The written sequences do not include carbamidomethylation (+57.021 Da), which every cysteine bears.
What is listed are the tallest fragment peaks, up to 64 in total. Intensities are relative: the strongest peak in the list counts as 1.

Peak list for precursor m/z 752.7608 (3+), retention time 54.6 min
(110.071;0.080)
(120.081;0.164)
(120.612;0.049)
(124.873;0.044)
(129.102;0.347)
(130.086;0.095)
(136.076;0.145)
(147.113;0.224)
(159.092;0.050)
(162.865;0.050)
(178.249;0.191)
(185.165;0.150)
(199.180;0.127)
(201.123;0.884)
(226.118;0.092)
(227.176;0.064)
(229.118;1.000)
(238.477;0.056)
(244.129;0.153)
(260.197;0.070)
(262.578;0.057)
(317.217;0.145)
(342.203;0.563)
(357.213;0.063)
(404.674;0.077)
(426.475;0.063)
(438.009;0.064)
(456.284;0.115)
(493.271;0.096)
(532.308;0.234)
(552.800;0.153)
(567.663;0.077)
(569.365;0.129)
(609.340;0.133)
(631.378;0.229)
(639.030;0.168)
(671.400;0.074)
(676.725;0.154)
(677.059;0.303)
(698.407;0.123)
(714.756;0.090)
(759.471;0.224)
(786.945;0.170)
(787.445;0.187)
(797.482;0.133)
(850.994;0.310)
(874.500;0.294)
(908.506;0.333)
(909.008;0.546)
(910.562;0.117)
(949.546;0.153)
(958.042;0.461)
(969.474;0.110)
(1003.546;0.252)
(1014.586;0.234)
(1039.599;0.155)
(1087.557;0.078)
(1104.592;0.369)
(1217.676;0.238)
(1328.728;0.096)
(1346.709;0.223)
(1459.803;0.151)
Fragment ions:
  129.102 y1-H2O
  130.086 y1-NH3
  147.113 y1
  199.180 int LL-CO
  201.123 a2
  227.176 int LL
  229.118 b2
  244.129 int DK
  260.197 y2
  317.217 y3
  342.203 b3
  357.213 int DKL
  456.284 int LVDK
  493.271 y9-H2O^2
  532.308 y5
  552.800 y10^2
  609.340 y11^2
  631.378 y6
  639.030 y17^3
  676.725 y18^3
  677.059 y18^3 isotope
  759.471 y7
  786.945 y14^2
  787.445 y14^2 isotope
  797.482 b7
  850.994 y15^2
  874.500 y8
  908.506 y16^2
  909.008 y16^2 isotope
  910.562 b8
  958.042 y17^2
  1003.546 y9
  1014.586 y18^2
  1039.599 b9
  1087.557 y10-NH3
  1104.592 y10
  1217.676 y11
  1346.709 y12
  1459.803 y13
Putative peptide: DLLVDKLLELTEDKVSQGIK
Assignment confidence: very high
PTMs: none | Molecular formula: C100H174N24O34 | Theoretical neutral mass: 2255.2624 Da | Mass error: -0.8 ppm | Share of listed intensity explained: 82% | Species: Prevotella intermedia | Observed mass: 2255.261 Da | Order not shown by the fragments: D1-L2, S16-Q17

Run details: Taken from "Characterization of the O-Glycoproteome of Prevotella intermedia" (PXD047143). The sample derives from Prevotella intermedia ATCC 25611 = DSM 20706. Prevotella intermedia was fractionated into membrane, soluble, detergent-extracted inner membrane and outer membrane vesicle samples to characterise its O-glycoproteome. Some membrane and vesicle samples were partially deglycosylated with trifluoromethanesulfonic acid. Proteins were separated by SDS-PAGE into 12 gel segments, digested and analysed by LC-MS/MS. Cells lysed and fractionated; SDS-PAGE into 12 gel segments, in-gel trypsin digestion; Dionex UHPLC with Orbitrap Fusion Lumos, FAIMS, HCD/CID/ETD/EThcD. Peptides were generated by digestion with trypsin. The mass spectrometer was Orbitrap Fusion Lumos.